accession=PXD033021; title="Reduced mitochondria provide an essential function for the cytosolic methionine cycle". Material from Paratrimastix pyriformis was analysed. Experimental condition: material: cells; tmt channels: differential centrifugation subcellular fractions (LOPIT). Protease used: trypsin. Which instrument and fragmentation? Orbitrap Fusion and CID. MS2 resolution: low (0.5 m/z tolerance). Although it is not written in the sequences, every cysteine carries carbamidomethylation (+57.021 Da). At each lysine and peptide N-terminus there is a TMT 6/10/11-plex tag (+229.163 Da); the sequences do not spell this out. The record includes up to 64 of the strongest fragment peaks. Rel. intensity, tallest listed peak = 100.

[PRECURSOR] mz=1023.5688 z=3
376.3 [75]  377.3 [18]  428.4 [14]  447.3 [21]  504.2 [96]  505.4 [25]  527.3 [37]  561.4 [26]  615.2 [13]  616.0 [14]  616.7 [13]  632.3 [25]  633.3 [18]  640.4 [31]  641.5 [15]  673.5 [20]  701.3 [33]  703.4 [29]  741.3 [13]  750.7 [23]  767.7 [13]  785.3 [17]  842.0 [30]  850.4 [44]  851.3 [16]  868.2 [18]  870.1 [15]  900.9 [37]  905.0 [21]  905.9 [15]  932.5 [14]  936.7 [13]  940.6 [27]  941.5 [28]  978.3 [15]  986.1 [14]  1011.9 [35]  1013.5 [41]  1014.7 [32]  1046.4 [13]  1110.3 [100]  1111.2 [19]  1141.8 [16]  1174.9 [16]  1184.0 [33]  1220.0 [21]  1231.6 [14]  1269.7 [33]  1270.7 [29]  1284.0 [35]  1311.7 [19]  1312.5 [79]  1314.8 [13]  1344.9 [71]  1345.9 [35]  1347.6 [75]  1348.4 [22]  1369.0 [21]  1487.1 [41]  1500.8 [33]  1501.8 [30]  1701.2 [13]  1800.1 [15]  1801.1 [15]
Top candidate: VVVITGCSEGIGVSLVQQYFAQGAK - 99%
PTMs: only the fixed ones
Theoretical neutral mass: 3067.6782 Da
Explained intensity: 58%
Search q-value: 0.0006
Measured neutral mass: 3067.685 Da
Residues whose order the peaks leave open: V1-V2, T5-G10, I11-G12, S14-V16
Annotated peaks:
  376.3 y1
  377.3 y1 isotope
  428.4 b2
  447.3 y2
  504.2 y3
  505.4 y3 isotope
  527.3 b3
  632.3 y4
  640.4 b4
  641.5 b4 isotope
  701.3 b12++
  703.4 y5
  785.3 y12++ or b14-H2O++
  842.0 b15-H2O++
  850.4 y6
  900.9 b16++
  940.6 b7-H2O
  1013.5 y7
  1014.7 y7 isotope
  1110.3 b19++
  1174.9 b20-H2O++
  1184.0 b20++
  1231.6 b10
  1269.7 y9
  1270.7 y9 isotope
  1311.7 b23++
  1347.6 b24++
  1500.8 b13
  1501.8 b13 isotope
  1800.1 b16
  1801.1 b16 isotope